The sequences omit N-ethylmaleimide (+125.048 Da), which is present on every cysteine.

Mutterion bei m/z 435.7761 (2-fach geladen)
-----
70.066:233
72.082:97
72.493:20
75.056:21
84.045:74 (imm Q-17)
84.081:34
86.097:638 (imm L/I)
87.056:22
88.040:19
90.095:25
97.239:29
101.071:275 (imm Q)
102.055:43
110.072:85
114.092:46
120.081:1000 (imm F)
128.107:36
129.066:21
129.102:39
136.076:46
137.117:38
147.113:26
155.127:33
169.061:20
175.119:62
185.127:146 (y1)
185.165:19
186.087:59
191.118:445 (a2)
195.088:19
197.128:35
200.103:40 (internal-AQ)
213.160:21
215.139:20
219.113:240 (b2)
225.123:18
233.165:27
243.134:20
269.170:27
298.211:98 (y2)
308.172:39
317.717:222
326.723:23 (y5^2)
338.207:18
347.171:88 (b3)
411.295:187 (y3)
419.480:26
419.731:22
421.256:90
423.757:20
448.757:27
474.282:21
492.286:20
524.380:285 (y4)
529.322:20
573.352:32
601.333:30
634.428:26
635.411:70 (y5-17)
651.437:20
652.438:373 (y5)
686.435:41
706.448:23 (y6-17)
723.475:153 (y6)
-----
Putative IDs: {"FAQLLLR[Label:13C(6)15N(4)]": "secure"}
Calculated mass: 869.5362 Da
Error: +1.6 ppm
Intensity explained: 68%
Backbone bonds with an ion: 6 of 6
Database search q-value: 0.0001
Order not shown by the fragments: none

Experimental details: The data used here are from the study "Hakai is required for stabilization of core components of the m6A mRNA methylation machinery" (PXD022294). organism=Drosophila melanogaster. Digestion: trypsin. Recorded with HCD fragmentation (instrument: Q Exactive Plus).